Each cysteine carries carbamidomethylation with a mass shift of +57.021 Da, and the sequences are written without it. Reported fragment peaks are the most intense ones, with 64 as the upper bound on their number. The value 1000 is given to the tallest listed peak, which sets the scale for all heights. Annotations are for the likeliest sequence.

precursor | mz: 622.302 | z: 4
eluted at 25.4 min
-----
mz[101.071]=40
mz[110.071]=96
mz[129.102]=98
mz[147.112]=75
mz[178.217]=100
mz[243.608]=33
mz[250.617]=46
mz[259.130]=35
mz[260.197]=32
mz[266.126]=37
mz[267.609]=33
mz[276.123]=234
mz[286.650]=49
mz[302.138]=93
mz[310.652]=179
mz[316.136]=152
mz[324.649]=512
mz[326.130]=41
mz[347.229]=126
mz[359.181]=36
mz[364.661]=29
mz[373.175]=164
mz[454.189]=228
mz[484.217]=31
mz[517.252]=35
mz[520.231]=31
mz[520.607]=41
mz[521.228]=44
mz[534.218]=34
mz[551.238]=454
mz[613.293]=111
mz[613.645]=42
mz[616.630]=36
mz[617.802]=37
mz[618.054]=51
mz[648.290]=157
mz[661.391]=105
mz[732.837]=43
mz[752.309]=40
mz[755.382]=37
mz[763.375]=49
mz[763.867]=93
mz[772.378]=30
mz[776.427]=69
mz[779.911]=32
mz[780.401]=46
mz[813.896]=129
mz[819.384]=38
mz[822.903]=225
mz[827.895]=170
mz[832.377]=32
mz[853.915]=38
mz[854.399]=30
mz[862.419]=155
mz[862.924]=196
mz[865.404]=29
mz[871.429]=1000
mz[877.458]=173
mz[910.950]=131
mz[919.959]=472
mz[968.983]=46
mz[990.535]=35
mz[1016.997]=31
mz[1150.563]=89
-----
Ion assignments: y1 +K 147.112 | y2 +L 260.197 | y3 +S 347.229 | y6 +NSL 661.391 | y7 +D 776.427 | y8 +T 877.458 | y9 +I 990.535 | y10 +C 1150.563 | y13++ +QQH 772.378 | y14++ +T 822.903 | y15++ +P 871.429 | y16++ +P 919.959 | y16+++ 613.645 | y18++ +PP 1016.997 | b3 +MGH 326.130 | b4 +Q 454.189 | b5 +P 551.238 | b5++ 276.123 | b6 +P 648.290 | b6++ 324.649 | b7++ +P 373.175 | y1-H2O 129.102 | y13-H2O++ 763.375 | y13-NH3++ 763.867 | y14-H2O++ 813.896 | y15-H2O++ 862.419 | y15-NH3++ 862.924 | y16-H2O++ 910.950 | b5-NH3 534.218 | b5-NH3++ 267.609 | b6-NH3++ 316.136 | b7-NH3++ 364.661 | precursor-H2O++++ 617.802 | precursor-NH3++++ 618.054 | internal-HQ 266.126 | internal-PTQQHC 752.309 | Imm-Q 101.071 | Imm-H 110.071
Rank 1: MGHQPPPPTQQHCITDNSLSLK
Probability correct: 0.99
Mods: only the fixed ones; Cleavages seen: 15 of 21; Precursor neutral mass: 2485.179 Da

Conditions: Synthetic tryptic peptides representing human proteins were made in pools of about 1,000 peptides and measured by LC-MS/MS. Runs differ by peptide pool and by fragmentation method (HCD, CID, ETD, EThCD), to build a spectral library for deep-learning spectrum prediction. Conditions of this sample: run type: standard; material: synthetic tryptic peptide pool. Mass spectrometer: Orbitrap Fusion ETD. Fragmentation method: HCD. Sample: chemically synthesised peptides.